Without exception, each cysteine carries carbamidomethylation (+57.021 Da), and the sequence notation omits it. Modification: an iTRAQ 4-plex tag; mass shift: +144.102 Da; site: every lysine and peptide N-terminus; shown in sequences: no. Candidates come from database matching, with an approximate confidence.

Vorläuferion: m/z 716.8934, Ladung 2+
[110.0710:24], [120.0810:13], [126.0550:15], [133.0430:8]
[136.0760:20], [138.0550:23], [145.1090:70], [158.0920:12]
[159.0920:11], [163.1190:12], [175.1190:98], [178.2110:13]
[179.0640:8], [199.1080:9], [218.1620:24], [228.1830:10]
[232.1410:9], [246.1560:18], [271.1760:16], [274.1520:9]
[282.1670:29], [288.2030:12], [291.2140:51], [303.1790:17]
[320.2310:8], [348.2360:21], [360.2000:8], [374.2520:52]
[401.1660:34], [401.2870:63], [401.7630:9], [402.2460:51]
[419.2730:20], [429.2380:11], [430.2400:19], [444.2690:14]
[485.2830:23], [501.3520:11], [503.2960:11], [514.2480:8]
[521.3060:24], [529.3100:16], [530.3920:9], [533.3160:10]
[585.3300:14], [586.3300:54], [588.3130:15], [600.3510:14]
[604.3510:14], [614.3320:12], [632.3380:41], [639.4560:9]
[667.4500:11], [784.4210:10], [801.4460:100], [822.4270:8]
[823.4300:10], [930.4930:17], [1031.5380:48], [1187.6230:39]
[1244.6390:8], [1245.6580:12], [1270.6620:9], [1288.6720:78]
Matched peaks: {"175.1190": "y1", "288.2030": "y2", "401.2870": "y3", "801.4460": "y7", "930.4930": "y8", "1031.5380": "y9", "1187.6230": "y11", "246.1560": "b1", "303.1790": "b2", "402.2460": "b3", "503.2960": "b4", "632.3380": "b5", "158.0920": "y1-NH3", "271.1760": "y2-NH3", "585.3300": "y5-H2O", "784.4210": "y7-NH3", "485.2830": "b4-H2O", "614.3320": "b5-H2O", "218.1620": "a1", "374.2520": "a3", "199.1080": "internal PT", "401.1660": "internal PTSD", "514.2480": "internal PTSDI", "145.1090": "whole tag"}
Assignment: TGVTEPTSDILR
Confidence: near certain, 99%
Formula: C58[13C]3H105N16[15N]O22
Calculated mass: 1431.7691 Da
Intensity explained: 54%
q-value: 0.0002
Residues whose order the peaks leave open: P6-D9

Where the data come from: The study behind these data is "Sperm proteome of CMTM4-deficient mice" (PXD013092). Organism of origin: Mus musculus. The protein sample was treated with trypsin for digestion. Measured on Q Exactive.